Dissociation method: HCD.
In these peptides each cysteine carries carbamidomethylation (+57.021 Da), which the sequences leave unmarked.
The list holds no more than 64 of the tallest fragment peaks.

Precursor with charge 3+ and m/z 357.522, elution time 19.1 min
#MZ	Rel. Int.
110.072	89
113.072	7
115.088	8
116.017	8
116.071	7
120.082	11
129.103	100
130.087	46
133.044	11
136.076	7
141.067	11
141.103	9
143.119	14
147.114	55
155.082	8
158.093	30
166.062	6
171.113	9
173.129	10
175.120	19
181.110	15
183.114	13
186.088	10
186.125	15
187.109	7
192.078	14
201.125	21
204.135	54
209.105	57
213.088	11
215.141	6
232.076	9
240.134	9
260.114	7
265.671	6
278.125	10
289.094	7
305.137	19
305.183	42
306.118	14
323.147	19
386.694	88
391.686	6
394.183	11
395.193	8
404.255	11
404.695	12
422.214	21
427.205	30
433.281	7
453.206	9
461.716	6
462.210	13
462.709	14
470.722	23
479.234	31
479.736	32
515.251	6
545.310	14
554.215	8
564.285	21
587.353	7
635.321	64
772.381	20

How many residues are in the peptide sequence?
Number of residues: 10.

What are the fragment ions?
147.11 [y1 +K] | 204.14 [y2 +G] | 305.18 [y3 +T] | 404.26 [y4 +V] | 564.29 [y5 +C] | 635.32 [y6 +A] | 772.38 [y7 +H] | 386.69 [y7++] | 422.21 [y8++ +A] | 479.23 [y9++ +N] | 129.10 [y1-H2O] | 130.09 [y1-NH3] | 186.13 [y2-H2O] | 187.11 [y2-NH3] | 470.72 [y9-NH3++] | 158.09 [internal-NA-CO] | 173.13 [internal-VT-CO] | 181.11 [internal-AH-CO] | 183.11 [internal-VT-H2O] | 186.09 [internal-NA] | 201.13 [internal-VT] | 209.11 [internal-AH] | 232.08 [internal-AC] | 323.15 [internal-NAH] | 394.18 [internal-NAHA] | 110.07 [imm(H)] | 133.04 [imm(C(cam))] | 479.74 [y9++ M+1]

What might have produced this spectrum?
INAHACVTGK
Estimated confidence: 99%
Lower-ranked matches: none in contention

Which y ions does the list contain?
y1, y2, y3, y4, y5, y6, y7, y8 and y9.

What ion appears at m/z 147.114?
Peak m/z 147.114 -> y1: the last residue (K), charge 1+.